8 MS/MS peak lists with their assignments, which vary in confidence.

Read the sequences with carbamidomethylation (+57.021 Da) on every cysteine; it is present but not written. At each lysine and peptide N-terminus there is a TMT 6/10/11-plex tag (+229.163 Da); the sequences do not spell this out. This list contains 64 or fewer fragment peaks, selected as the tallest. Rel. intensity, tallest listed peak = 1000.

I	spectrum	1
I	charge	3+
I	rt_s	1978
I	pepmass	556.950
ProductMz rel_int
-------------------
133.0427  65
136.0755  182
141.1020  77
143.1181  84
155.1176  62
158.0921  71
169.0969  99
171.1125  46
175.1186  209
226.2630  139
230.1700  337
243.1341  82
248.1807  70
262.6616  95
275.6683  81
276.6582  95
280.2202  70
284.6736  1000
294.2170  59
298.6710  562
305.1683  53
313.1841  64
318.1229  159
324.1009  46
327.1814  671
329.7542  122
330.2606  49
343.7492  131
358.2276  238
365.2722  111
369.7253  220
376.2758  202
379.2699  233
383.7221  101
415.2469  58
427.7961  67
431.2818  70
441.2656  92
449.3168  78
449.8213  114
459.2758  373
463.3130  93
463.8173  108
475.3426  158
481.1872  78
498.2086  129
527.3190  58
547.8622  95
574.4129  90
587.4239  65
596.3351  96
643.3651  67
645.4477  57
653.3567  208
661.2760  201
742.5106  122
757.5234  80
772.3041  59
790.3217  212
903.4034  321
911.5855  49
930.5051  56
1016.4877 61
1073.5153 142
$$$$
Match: QTHGILEYYCR
Confidence in the match: very strong, 99%
Lower-ranked matches: -
Chemical formula: C71[13C]4H114N19[15N]O21S
Calculated mass: 1667.8293 Da
Marked peaks: immonium C(cam) (133.0427), immonium Y (136.0755), GI-CO internal (143.1181), y1-NH3+ (158.0921), GI internal (171.1125), y1+ (175.1186), tag ion (230.1700), LE internal (243.1341), b3++ (298.6710), y2-NH3+ (318.1229), YC internal (324.1009), b4++ (327.1814), b1+ (358.2276), b5++ (383.7221), a2+ (431.2818), b2-H2O+ (441.2656), b2+ (459.2758), y3-NH3+ (481.1872), y3+ (498.2086), b3+ (596.3351), b4+ (653.3567), y4+ (661.2760), y5-H2O+ (772.3041), y5+ (790.3217), y6+ (903.4034), y7+ (1016.4877), y8+ (1073.5153)

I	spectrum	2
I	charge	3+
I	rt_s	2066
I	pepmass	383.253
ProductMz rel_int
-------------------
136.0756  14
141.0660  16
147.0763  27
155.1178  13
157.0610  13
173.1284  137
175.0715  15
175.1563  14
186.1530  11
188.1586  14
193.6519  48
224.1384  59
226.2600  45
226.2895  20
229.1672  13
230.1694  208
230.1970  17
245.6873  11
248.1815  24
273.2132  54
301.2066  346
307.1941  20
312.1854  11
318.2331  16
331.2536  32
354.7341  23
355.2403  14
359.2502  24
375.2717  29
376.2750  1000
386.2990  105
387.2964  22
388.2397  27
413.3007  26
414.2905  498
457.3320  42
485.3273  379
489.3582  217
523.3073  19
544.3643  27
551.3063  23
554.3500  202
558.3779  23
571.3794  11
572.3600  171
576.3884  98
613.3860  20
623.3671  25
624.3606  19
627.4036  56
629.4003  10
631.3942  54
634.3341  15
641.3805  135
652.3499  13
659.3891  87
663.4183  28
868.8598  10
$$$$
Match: AIASSLK
Confidence in the match: very strong, 98%
Lower-ranked matches: -
Chemical formula: C46[13C]8H96N10[15N]2O14
Calculated mass: 1146.7378 Da
Marked peaks: SS-CO internal (147.0763), SS-H2O internal (157.0610), SS internal (175.0715), tag ion (230.1694), a1+ (273.2132), b1+ (301.2066), y1-NH3+ (359.2502), y1+ (376.2750), a2+ (386.2990), b2+ (414.2905), a3+ (457.3320), b3+ (485.3273), y2+ (489.3582), a4+ (544.3643), b4-H2O+ (554.3500), y3-H2O+ (558.3779), b4+ (572.3600), y3+ (576.3884), a5+ (631.3942), b5-H2O+ (641.3805), b5+ (659.3891), y4+ (663.4183)

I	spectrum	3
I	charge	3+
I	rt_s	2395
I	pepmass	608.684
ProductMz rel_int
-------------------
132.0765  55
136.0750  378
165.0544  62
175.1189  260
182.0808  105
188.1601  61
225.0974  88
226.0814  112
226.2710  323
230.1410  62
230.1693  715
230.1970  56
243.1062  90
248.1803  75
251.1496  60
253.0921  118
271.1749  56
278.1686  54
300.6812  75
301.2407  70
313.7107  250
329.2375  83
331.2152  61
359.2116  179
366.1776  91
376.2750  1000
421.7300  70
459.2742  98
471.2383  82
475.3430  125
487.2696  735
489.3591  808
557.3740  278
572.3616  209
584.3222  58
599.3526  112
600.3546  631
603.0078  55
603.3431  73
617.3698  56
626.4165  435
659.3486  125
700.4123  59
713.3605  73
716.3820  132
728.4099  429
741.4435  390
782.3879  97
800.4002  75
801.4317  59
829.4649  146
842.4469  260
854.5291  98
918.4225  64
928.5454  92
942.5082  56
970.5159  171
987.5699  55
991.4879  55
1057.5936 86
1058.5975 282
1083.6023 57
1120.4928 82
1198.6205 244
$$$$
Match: EQIQNQLDHLK
Confidence in the match: very strong, 99%
Lower-ranked matches: -
Chemical formula: C74[13C]8H136N20[15N]2O24
Calculated mass: 1823.0307 Da
Marked peaks: DH-CO internal (225.0974), tag ion (230.1693), QN internal (243.1062), HL internal (251.1496), DH internal (253.0921), y3++ (313.7107), a1+ (331.2152), b1+ (359.2116), LDH internal (366.1776), y1+ (376.2750), a2+ (459.2742), b2+ (487.2696), y2+ (489.3591), a3+ (572.3616), b3+ (600.3546), p-NH3+++ (603.0078), p-NH3+++ isotope (603.3431), y3+ (626.4165), a4+ (700.4123), b10-NH3++ (716.3820), b4+ (728.4099), y4+ (741.4435), b5+ (842.4469), y5+ (854.5291), b6+ (970.5159), b7+ (1083.6023), b8+ (1198.6205)

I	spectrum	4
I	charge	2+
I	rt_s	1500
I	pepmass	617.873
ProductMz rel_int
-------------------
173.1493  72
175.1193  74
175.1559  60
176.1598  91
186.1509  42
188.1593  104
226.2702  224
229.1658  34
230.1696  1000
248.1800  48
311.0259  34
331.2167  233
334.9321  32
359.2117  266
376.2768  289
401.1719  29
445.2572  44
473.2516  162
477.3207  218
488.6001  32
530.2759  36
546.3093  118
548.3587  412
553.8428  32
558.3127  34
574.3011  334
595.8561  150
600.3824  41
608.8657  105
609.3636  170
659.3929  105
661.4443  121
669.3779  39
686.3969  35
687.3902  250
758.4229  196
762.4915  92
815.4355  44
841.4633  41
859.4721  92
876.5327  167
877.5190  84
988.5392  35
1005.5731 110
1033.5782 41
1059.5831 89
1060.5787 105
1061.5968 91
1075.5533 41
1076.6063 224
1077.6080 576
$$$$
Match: ENTIATK
Confidence in the match: moderate, 65%
Lower-ranked matches: ENTLATK (very weak, 35%)
The sequence fits with Ile and with Leu.
Marked peaks under the best match: tag ion (230.1696), a1+ (331.2167), b1+ (359.2117), y1+ (376.2768), a2+ (445.2572), b2+ (473.2516), y2+ (477.3207), a3+ (546.3093), y3+ (548.3587), b3+ (574.3011), p-H2O++ (608.8657), p-NH3++ (609.3636), a4+ (659.3929), y4+ (661.4443), b4-H2O+ (669.3779), b4+ (687.3902), b5+ (758.4229), y5+ (762.4915), b6-H2O+ (841.4633), b6+ (859.4721), y6+ (876.5327)

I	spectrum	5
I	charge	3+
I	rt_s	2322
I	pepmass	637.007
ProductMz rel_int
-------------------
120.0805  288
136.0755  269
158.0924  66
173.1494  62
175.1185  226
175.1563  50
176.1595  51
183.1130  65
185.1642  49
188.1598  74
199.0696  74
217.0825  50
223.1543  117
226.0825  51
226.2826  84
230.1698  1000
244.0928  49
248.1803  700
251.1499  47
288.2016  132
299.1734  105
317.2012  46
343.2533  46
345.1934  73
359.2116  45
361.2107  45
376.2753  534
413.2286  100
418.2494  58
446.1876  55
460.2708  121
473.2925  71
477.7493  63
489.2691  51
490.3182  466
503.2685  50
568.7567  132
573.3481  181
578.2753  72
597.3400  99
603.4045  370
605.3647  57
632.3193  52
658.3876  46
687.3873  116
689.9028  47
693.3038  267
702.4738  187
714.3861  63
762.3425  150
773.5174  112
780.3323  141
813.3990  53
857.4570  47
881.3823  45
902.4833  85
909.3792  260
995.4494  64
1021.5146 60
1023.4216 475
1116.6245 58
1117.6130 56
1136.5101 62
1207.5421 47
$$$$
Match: STCDSENLAVINK
Confidence in the match: very strong, 99%
Lower-ranked matches: -
Chemical formula: C74[13C]8H139N19[15N]2O28S
Calculated mass: 1908.0028 Da
Marked peaks: tag ion (230.1698), NLA internal (299.1734), b1+ (317.2012), y1+ (376.2753), b2+ (418.2494), y2-NH3+ (473.2925), y2+ (490.3182), b3+ (578.2753), y3+ (603.4045), b4+ (693.3038), y4+ (702.4738), y5+ (773.5174), b5+ (780.3323), a6+ (881.3823), b6+ (909.3792), b7+ (1023.4216), b8+ (1136.5101), b9+ (1207.5421)

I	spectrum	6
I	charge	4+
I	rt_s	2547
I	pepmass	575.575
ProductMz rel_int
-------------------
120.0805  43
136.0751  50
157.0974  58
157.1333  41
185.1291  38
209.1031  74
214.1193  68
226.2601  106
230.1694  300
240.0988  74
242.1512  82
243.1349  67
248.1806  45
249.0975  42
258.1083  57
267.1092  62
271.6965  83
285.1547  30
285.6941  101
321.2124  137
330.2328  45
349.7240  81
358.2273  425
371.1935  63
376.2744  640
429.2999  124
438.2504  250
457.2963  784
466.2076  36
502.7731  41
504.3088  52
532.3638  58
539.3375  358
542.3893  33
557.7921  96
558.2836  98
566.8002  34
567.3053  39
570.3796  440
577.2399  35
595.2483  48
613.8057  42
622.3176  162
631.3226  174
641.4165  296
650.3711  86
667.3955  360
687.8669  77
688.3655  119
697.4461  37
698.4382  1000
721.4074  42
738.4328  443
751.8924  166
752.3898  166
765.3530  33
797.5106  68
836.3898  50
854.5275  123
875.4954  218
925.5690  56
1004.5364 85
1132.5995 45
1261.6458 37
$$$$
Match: QVIAGVGALEQEHAQYK
Confidence in the match: very strong, 99%
Lower-ranked matches: -
Chemical formula: C97[13C]8H169N25[15N]2O30
Calculated mass: 2298.2738 Da
Marked peaks: immonium Y (136.0751), GV internal (157.0974), IA-CO internal (157.1333), IA internal (185.1291), HA internal (209.1031), GVG internal (214.1193), tag ion (230.1694), EQ-H2O internal (240.0988), IAG internal (242.1512), LE internal (243.1349), EH-H2O internal (249.0975), EQ internal (258.1083), EH internal (267.1092), AGVG internal (285.1547), a1+ (330.2328), b1+ (358.2273), LEQ internal (371.1935), y1+ (376.2744), a2+ (429.2999), y5++ (438.2504), b2+ (457.2963), y6++ (502.7731), y2+ (539.3375), a3+ (542.3893), y7-H2O++ (557.7921), y7-NH3++ (558.2836), y7++ (566.8002), y7++ isotope (567.3053), b3+ (570.3796), y8-H2O++ (622.3176), y8++ (631.3226), b4+ (641.4165), y3-NH3+ (650.3711), y3+ (667.3955), y9++ (687.8669), y9++ isotope (688.3655), b5+ (698.4382), y4-NH3+ (721.4074), y4+ (738.4328), y11++ (751.8924), y11++ isotope (752.3898), b6+ (797.5106), b7+ (854.5275), y5+ (875.4954), b8+ (925.5690), y6+ (1004.5364), y7+ (1132.5995), y8+ (1261.6458)

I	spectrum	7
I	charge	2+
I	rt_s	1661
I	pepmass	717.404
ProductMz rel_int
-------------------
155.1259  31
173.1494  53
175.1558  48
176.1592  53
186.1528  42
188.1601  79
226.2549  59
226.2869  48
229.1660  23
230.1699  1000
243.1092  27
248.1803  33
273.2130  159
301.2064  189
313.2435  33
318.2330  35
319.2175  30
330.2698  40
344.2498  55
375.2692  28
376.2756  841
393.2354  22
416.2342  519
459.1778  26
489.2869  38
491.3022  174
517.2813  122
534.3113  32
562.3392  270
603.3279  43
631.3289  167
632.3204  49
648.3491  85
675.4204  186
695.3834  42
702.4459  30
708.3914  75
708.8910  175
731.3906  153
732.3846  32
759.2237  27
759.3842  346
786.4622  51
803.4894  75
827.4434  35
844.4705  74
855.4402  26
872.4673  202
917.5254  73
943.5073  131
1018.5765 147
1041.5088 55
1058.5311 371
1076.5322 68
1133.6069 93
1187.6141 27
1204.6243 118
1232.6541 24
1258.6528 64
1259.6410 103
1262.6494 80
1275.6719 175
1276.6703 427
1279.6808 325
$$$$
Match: ADTNQLADK
Confidence in the match: very strong, 99%
Lower-ranked matches: -
Chemical formula: C55[13C]8H106N14[15N]2O21
Calculated mass: 1432.7928 Da
Marked peaks: tag ion (230.1699), NQ internal (243.1092), a1+ (273.2130), b1+ (301.2064), y1+ (376.2756), y5-H2O++ (393.2354), b2+ (416.2342), a3+ (489.2869), y2+ (491.3022), b3+ (517.2813), y3+ (562.3392), a4+ (603.3279), b4+ (631.3289), y4+ (675.4204), p-H2O++ (708.3914), p-NH3++ (708.8910), a5+ (731.3906), b5+ (759.3842), y5-NH3+ (786.4622), y5+ (803.4894), a6+ (844.4705), b6-NH3+ (855.4402), b6+ (872.4673), y6+ (917.5254), b7+ (943.5073), y7+ (1018.5765), b8-NH3+ (1041.5088), b8+ (1058.5311), y8+ (1133.6069)

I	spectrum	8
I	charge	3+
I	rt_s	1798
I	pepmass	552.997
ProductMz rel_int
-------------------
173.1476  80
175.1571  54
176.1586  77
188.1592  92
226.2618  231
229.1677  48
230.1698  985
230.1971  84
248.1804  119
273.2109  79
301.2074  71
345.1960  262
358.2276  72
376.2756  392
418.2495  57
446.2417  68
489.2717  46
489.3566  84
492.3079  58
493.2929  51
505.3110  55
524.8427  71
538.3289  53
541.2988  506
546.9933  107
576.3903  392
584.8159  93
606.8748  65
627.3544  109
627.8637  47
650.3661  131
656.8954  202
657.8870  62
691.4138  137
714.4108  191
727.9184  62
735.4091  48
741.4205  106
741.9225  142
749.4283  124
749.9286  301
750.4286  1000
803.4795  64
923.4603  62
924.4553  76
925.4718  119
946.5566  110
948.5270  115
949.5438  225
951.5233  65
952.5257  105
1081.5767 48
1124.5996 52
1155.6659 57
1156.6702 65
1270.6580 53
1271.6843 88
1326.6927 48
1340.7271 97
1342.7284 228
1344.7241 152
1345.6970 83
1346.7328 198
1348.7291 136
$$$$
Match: DTYKDSIK
Confidence in the match: very strong, 99%
Lower-ranked matches: -
Chemical formula: C66[13C]12H128N13[15N]3O22
Calculated mass: 1655.9703 Da
Marked peaks: tag ion (230.1698), b1+ (345.1960), y1+ (376.2756), a2+ (418.2495), b2+ (446.2417), y2+ (489.3566), y5++ (524.8427), b5++ (541.2988), p-H2O+++ (546.9933), y3+ (576.3903), b6++ (584.8159), y7++ (656.8954), y4+ (691.4138), b4-NH3+ (949.5438), b5+ (1081.5767)

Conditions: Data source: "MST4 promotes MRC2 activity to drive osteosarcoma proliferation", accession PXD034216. The sample originates from Homo sapiens. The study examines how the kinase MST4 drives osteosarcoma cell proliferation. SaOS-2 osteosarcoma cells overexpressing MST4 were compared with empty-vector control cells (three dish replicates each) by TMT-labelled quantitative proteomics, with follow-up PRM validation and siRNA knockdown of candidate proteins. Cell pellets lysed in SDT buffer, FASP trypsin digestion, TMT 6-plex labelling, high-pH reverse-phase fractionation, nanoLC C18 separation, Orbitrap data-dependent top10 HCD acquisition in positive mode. The proteins underwent trypsin digestion. These are HCD spectra acquired on Orbitrap Fusion.